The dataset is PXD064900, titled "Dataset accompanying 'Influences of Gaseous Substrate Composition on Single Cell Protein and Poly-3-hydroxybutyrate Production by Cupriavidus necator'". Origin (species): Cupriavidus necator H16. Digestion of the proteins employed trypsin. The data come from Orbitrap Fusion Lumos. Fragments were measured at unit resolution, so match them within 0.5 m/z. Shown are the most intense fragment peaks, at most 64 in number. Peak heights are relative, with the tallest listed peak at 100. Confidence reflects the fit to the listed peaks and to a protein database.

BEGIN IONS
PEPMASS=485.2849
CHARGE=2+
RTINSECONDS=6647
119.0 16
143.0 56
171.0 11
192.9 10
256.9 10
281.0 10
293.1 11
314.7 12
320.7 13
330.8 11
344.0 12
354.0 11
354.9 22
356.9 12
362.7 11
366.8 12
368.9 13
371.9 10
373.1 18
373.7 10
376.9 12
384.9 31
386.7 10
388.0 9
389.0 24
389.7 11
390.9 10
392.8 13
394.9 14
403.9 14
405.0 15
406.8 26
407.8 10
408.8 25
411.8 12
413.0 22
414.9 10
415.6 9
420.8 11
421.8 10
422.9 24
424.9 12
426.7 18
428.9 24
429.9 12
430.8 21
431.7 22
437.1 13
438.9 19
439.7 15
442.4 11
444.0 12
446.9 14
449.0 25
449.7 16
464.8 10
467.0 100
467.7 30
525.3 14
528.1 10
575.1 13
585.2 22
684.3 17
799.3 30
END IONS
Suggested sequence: GLDVPDLLK
Match confidence: good
Modified residues: none; Chemical formula: C44H76N10O14; Precursor mass error: +1.0 ppm; Intensity explained: 15%; Cleavages seen: 4 of 8; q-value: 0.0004; Species: Cupriavidus necator; Neutral mass: 968.555 Da; Order not fixed by the main ion series: G1-L2, P5-D6, L7-K9
Annotation: {"a2": 143.0, "y7": 799.3, "y5": 585.2, "y3": 373.1, "y6": 684.3, "b2": 171.0, "y5(2+)": 293.1}